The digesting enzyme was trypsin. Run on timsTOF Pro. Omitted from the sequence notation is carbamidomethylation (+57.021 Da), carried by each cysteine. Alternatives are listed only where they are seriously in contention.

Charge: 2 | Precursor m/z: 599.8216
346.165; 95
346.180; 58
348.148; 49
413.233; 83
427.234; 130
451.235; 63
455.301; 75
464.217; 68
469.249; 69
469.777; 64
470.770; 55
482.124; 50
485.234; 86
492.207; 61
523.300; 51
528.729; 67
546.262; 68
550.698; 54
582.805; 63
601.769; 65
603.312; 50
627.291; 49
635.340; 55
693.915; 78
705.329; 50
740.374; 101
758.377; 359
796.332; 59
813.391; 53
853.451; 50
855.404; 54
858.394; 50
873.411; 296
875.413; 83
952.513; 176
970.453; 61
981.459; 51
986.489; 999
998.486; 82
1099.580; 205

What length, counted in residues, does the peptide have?
The peptide has 11 residues.

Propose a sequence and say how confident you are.
VLIDGRPSNID
Conf.: 99%
Close rivals: none close

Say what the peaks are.
y7 758.377, y8 873.411, y9 986.489, y10 1099.580, b9 952.513, y7-H2O 740.374, y8-H2O 855.404, y9-NH3++ 485.234

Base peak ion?
The m/z 986.489 peak is y9, meaning the last 9 residues (IDGRPSNID), charge 1+.

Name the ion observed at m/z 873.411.
The ion y8 gives the peak at m/z 873.411; it corresponds to the last 8 residues (DGRPSNID), charge 1+.